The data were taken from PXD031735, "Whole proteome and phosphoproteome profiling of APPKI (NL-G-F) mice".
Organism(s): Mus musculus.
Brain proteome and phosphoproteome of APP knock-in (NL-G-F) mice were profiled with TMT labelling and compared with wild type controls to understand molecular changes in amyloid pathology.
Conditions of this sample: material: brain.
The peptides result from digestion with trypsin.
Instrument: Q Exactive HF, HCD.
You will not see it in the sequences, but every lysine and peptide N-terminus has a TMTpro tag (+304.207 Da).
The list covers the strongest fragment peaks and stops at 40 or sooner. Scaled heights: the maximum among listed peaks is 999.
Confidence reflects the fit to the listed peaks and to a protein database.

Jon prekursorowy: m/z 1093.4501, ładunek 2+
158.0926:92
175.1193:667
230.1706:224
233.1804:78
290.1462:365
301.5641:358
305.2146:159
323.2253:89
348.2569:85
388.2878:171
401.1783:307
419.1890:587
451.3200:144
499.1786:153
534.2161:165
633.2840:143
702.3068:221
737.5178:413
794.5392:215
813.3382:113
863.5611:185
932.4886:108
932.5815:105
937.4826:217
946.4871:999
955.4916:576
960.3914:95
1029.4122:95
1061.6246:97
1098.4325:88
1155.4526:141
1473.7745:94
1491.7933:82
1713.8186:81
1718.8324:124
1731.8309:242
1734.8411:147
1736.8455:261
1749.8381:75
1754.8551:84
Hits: {"KGS[+79.9663]S[+79.9663]EES[+79.9663]VDEDR": "almost certain"}
Theoretical neutral mass: 2184.8876 Da | Precursor mass error: -0.9 ppm | Explained intensity: 42% | Cleavages seen: 7 of 11 | Taxon: Mus musculus | Observed mass: 2184.886 Da | Residues whose order the peaks leave open: S3-S7
Peak annotations: {"y1": 175.1193, "y3": 419.1890, "b1": 737.5178, "y2": 290.1462, "y3-H2O": 401.1783, "y6-H3PO4": 702.3068, "b2": 794.5392, "b3-H3PO4": 863.5611, "y4": 534.2161, "intact tag": 305.2146, "y5": 633.2840, "y8-H3PO4": 960.3914, "y1-NH3": 158.0926}